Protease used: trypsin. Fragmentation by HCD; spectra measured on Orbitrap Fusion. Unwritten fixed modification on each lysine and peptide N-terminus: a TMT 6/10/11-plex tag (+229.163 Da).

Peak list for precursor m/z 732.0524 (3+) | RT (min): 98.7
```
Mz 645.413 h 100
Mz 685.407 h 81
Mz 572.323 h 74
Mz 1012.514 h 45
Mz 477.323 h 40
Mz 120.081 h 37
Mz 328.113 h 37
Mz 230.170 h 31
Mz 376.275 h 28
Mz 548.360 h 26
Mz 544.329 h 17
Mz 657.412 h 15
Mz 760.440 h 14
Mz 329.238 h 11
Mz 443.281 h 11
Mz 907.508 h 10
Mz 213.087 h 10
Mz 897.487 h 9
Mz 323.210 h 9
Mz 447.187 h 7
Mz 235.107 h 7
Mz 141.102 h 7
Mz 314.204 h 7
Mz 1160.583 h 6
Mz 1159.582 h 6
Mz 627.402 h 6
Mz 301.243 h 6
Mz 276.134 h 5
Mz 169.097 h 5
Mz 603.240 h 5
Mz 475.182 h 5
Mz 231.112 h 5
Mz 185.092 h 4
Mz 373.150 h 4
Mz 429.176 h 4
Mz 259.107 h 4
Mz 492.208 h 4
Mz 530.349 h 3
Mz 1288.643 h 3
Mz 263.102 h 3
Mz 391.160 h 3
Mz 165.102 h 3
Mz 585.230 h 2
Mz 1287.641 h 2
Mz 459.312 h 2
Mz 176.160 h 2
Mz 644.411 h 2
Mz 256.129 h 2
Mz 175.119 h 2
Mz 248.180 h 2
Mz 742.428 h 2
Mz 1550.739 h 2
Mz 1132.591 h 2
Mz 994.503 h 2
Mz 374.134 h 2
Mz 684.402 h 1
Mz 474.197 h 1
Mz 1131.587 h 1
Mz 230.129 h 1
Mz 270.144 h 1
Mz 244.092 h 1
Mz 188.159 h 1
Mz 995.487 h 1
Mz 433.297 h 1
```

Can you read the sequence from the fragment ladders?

Precursor m/z = 732.0524, charge = 3+, neutral mass = 2193.135 Da.

y series, read from the C-terminus, beginning at water plus a proton (19.018):
y1 376.275: +357.257 = K(+229.16)
y2 477.323: +101.048 = T
y3 548.360: +71.037 = A
y4 645.413: +97.053 = P
y5 760.440: +115.027 = D
y6 907.508: +147.068 = F
Step from the final y ion to the whole peptide (MH+): 1286.63 = unidentified residues

b ions: N-terminus first, starting mass one proton (1.007):
b1 329.238: +328.231 = V with the terminal +229.16
b2 443.281: +114.043 = N
b3 572.323: +129.042 = E
b4 685.407: +113.084 = L/I
b6 897.487: +212.080 = tentatively D + P, order unknown
b7 1012.514: +115.027 = D
b8 1159.582: +147.068 = F
b9 1287.641: +128.059 = Q

These singly charged ions give only part of the sequence: VNEL[212.080]DFQFDPATK. Leu and Ile weigh the same, so both are written L.

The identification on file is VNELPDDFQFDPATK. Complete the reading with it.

212.080 Da is PD, whose residues add up to 212.080.
Whole peptide: calculated 2193.136 Da, measured 2193.135.

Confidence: 0.99
Peak labels:
y1	376.275
y2	477.323
y3	548.360
y4	645.413
y4(2+)	323.210
y5	760.440
y6	907.508
b1	329.238
b2	443.281
b3	572.323
b4	685.407
b6	897.487
b7	1012.514
b8	1159.582
b9	1287.641
y2-18	459.312
y3-18	530.349
y4-18	627.402
y4-18(2+)	314.204
y5-18	742.428
b7-18	994.503
b7-17	995.487
a1	301.243
a3	544.329
a4	657.412
a8	1131.587
PA-28 internal	141.102
PA internal	169.097
PD-28 internal	185.092
PD internal	213.087
DF-28 internal	235.107
NE internal	244.092
DF internal	263.102
PAT internal	270.144
FQ internal	276.134
PDD internal	328.113
DFQ internal	391.160
PDDF internal	475.182
PDDFQ internal	603.240
immonium F	120.081
cleaved tag	230.170
a8 13C	1132.591
b8 13C	1160.583
b9 13C	1288.643